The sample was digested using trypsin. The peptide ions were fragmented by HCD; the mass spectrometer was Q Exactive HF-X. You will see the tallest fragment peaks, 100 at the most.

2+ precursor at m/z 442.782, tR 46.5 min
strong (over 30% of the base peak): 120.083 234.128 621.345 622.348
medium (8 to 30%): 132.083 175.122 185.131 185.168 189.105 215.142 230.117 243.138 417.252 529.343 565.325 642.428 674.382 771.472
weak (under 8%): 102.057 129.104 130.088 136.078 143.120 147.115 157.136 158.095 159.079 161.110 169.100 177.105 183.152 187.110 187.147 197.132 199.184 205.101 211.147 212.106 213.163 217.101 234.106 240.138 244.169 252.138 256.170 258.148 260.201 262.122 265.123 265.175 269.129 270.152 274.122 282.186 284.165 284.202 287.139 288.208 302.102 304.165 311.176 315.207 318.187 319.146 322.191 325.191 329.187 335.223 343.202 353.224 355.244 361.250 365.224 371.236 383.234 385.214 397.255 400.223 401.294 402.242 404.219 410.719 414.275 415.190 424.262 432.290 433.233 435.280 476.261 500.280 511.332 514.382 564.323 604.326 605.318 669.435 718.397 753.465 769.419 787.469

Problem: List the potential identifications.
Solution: IELPATLK (secure, 99%)

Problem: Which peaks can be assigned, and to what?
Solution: 147.115 y1, 260.201 y2, 361.250 y3, 432.290 y4, 529.343 y5, 265.175 y5²⁺, 642.428 y6, 771.472 y7, 243.138 b2, 129.104 y1-H2O, 130.088 y1-NH3, 414.275 y4-H2O, 511.332 y5-H2O, 256.170 y5-H2O²⁺, 753.465 y7-H2O, 215.142 a2, 102.057 Imm-E

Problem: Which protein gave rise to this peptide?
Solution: N-acetyltransferase (CNY62_09515, A0A291KI78, Brochothrix thermosphacta), residues 97 to 104; the same sequence is also encoded elsewhere (other genes: 1).

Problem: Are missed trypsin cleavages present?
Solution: No missed sites.

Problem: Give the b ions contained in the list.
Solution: b2.

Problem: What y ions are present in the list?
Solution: y1, y2, y3, y4, y5, y6 and y7.